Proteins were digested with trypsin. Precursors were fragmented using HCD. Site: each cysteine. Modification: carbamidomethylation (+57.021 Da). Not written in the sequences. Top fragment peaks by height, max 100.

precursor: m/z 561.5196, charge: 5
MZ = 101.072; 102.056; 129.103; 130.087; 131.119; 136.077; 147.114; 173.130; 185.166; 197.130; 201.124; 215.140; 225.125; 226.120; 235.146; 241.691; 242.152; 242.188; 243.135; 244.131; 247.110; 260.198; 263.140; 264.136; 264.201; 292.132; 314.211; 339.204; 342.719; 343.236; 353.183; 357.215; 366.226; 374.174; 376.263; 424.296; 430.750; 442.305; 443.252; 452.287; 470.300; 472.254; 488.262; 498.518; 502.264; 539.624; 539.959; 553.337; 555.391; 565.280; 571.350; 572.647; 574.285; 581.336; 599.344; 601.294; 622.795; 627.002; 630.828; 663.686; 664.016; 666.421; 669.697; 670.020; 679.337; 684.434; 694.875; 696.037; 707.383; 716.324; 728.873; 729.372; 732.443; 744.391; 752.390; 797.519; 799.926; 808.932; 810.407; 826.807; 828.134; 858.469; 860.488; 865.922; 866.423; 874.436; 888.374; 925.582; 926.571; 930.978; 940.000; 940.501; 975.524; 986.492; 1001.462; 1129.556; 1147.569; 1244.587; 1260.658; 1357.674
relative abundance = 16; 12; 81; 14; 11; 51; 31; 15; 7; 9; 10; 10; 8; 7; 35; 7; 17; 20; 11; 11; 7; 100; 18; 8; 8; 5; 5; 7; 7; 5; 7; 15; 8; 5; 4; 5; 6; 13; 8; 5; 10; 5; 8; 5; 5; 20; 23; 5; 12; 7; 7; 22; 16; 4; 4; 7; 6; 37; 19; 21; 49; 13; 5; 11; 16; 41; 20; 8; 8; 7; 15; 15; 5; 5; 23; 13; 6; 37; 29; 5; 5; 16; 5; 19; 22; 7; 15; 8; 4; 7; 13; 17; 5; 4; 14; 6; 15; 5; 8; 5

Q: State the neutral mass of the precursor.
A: Taking the proton mass 1.00728 off the m/z and then multiplying by 5 gives 2802.562 Da.

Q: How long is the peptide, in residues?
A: 24 residues.

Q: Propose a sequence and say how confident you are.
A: LKTVLELQYVLDKLGDDEVRTDLK
P(correct): 99%
Other possibilities: none

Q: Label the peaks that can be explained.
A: 147.114 -> y1; 260.198 -> y2; 366.226 -> y6(2+); 860.488 -> y7; 430.750 -> y7(2+); 975.524 -> y8; 488.262 -> y8(2+); 1147.569 -> y10; 574.285 -> y10(2+); 1260.658 -> y11; 630.828 -> y11(2+); 694.875 -> y12(2+); 752.390 -> y13(2+); 808.932 -> y14(2+); 539.624 -> y14(3+); 858.469 -> y15(2+); 572.647 -> y15(3+); 940.000 -> y16(2+); 627.002 -> y16(3+); 707.383 -> y18(3+); 242.188 -> b2; 343.236 -> b3; 442.305 -> b4; 555.391 -> b5; 684.434 -> b6; 342.719 -> b6(2+); 797.519 -> b7; 925.582 -> b8; 129.103 -> y1-H2O; 130.087 -> y1-NH3; 357.215 -> y3-H2O; 1129.556 -> y10-H2O; 565.280 -> y10-H2O(2+); 799.926 -> y14-H2O(2+); 424.296 -> b4-H2O; 666.421 -> b6-H2O; 173.130 -> TV-CO internal; 201.124 -> TV internal; 215.140 -> LE-CO internal; 225.125 -> LE-H2O internal; 235.146 -> YV-CO internal; 242.152 -> LQ internal; 243.135 -> LE internal; 244.131 -> DK internal; 263.140 -> YV internal; 264.136 -> QY-CO internal; 292.132 -> QY internal; 314.211 -> TVL internal; 443.252 -> TVLE internal; 470.300 -> LDKL internal; 472.254 -> VRTD internal; 101.072 -> imm Q; 102.056 -> imm E; 136.077 -> imm Y; 539.959 -> y14(3+) 13C; 940.501 -> y16(2+) 13C

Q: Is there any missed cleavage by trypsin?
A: 3 (after K2, K13 and R20).